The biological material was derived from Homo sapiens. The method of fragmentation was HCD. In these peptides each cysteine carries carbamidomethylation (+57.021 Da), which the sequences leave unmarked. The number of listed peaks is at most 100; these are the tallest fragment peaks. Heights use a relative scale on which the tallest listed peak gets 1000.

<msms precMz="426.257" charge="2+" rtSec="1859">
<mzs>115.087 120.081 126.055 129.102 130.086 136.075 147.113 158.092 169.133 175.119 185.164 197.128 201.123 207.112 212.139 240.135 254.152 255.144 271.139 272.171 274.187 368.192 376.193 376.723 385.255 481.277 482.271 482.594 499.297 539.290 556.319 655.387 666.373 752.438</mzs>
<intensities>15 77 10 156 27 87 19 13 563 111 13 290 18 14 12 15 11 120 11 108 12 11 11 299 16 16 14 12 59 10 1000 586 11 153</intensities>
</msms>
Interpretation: VPVGNIPR
Assignment confidence: 99%
Alternatives: none in contention
Calculated mass: 850.5025 Da | Intensity explained: 87% | From protein: DNA replication licensing factor MCM7 (MCM7, P33993) | Position in protein: 244-251 | Order not fixed by the main ion series: none
Assignments: 158.092 (y1-NH3), 169.133 (a2), 175.119 (y1), 197.128 (b2), 255.144 (y2-NH3), 271.139 (internal-VGN), 272.171 (y2), 368.192 (internal-PVGN), 376.723 (y7++), 385.255 (y3), 481.277 (internal-PVGNI), 482.271 (y4-NH3), 499.297 (y4), 539.290 (y5-NH3), 556.319 (y5), 655.387 (y6), 752.438 (y7)